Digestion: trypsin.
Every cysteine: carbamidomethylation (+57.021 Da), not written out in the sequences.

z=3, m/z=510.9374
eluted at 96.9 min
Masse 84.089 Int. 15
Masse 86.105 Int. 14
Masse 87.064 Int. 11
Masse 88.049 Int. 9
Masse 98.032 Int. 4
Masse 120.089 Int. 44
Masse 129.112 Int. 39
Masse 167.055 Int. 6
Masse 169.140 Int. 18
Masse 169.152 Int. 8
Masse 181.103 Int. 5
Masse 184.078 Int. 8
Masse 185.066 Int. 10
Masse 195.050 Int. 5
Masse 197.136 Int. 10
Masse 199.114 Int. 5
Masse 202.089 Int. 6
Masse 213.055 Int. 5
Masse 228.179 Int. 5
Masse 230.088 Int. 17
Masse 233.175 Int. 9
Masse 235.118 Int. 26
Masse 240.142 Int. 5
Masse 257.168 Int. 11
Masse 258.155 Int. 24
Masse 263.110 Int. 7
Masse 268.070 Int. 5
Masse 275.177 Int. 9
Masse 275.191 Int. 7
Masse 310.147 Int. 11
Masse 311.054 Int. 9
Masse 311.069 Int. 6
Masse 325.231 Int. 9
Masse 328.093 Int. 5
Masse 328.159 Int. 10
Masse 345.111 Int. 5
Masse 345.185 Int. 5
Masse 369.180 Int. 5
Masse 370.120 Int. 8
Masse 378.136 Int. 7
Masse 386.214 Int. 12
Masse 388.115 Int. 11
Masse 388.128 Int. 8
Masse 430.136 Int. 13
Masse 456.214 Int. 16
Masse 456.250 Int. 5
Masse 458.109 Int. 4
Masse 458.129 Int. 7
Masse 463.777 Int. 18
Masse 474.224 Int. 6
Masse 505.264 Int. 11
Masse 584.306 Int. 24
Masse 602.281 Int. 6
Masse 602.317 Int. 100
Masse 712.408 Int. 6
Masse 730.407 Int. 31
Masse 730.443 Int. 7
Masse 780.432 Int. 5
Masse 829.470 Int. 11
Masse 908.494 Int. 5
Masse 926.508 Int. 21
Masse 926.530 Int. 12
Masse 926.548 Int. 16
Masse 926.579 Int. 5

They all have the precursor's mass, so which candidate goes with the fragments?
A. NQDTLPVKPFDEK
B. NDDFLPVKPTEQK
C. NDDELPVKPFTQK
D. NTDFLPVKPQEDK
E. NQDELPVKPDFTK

B fits best.

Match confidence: 99%
Matched peaks:
275.18	y2 +QK
505.26	y4 +TE
602.32	y5 +P
730.41	y6 +K
829.47	y7 +V
926.53	y8 +P
463.78	y8²⁺
584.31	y5-H2O
712.41	y6-H2O
213.06	b2-NH3
456.21	PTEQ internal
456.25	KPTE internal